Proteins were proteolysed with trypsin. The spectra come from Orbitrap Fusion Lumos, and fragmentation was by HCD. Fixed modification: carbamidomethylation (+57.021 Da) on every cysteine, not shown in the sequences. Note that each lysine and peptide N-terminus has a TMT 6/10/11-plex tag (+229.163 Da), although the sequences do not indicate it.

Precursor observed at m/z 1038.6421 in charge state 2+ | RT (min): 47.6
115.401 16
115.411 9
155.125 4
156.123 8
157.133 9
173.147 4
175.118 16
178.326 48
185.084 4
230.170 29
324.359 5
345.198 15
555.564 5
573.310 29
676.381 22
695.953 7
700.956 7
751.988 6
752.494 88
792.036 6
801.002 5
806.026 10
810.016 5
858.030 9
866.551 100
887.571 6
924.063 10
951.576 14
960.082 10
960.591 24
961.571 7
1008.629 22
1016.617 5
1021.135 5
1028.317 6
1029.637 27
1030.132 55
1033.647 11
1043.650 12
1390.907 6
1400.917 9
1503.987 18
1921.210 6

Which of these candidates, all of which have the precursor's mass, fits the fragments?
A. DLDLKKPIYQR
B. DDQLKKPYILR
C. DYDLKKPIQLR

A
Totals of matched b and y ions: 17 for A, 4 for B and 4 for C.

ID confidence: 99%
Peak identities: {"866.551": "y10^2+", "752.494": "y8^2+", "1030.132": "p-17^2+", "230.170": "tag ion", "573.310": "b3", "1029.637": "p-18^2+", "676.381": "y5", "1503.987": "y8", "175.118": "y1", "345.198": "b1", "951.576": "b10^2+", "1043.650": "b5", "1033.647": "y6", "806.026": "b8^2+", "1400.917": "b6", "858.030": "y10-17^2+", "695.953": "y7^2+", "700.956": "b6^2+", "1390.907": "y7", "887.571": "b9^2+", "1016.617": "y6-17", "810.016": "y9^2+", "801.002": "y9-18^2+"}